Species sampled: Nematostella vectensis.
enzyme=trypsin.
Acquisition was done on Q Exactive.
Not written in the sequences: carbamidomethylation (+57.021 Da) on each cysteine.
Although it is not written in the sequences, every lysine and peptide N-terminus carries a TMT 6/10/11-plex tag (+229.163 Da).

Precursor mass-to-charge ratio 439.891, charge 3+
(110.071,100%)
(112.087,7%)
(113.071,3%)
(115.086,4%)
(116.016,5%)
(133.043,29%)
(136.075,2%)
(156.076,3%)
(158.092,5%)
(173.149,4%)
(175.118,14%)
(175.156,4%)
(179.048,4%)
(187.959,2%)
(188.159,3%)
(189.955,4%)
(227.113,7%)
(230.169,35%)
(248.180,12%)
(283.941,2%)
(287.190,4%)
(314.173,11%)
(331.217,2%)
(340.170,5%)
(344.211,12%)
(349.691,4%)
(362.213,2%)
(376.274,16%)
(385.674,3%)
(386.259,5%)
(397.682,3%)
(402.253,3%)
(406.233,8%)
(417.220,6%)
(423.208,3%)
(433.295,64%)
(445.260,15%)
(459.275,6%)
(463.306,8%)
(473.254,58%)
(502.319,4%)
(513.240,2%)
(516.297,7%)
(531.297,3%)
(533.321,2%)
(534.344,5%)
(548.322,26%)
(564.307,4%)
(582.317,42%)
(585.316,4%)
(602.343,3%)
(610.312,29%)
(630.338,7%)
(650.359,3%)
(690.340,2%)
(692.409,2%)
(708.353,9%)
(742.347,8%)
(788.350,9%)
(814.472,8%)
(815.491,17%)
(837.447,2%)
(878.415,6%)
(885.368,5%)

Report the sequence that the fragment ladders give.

The precursor at m/z 439.891, charge 3+, has a neutral mass of 1316.651 Da.

Here is the y series, read from the C-terminus and starting from water plus a proton (19.018):
y1 376.274: +357.256 = K(+229.16)
y2 433.295: +57.021 = G
y3 548.322: +115.027 = possibly D
y4 708.353: +160.031 = C(+57.02)
From the end of the y ladder to the whole peptide (MH+): 609.31 = a gap (residues unknown)

The b ions, taken from the N-terminus, build up from a proton (1.007):
b1 344.211: +343.204 = N with the terminal +229.16
b2 473.254: +129.043 = E
b3 610.312: +137.058 = H
b5 885.368: +275.056 = a gap consistent with C(+57.02) + D
From the final b ion to the full peptide (MH+, water subtracted): 414.28 = a gap consistent with G + K(+229.16)

Result: NEHC{115.027}GK, incomplete where a mass is shown.

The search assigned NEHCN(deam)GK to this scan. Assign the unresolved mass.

Gap 115.027 -> N(deam) (115.027)
Total: 1316.655 Da calculated, 1316.651 Da from the precursor.

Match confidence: almost certain
Fragment annotation: 376.274 y1; 433.295 y2; 548.322 y3; 708.353 y4; 423.208 y5^2+; 344.211 b1; 473.254 b2; 610.312 b3; 385.674 b4^2+; 885.368 b5; 531.297 y3-17; 690.340 y4-18; 445.260 a2; 582.317 a3; 110.071 imm(H); 133.043 imm(C(cam)); 230.169 intact tag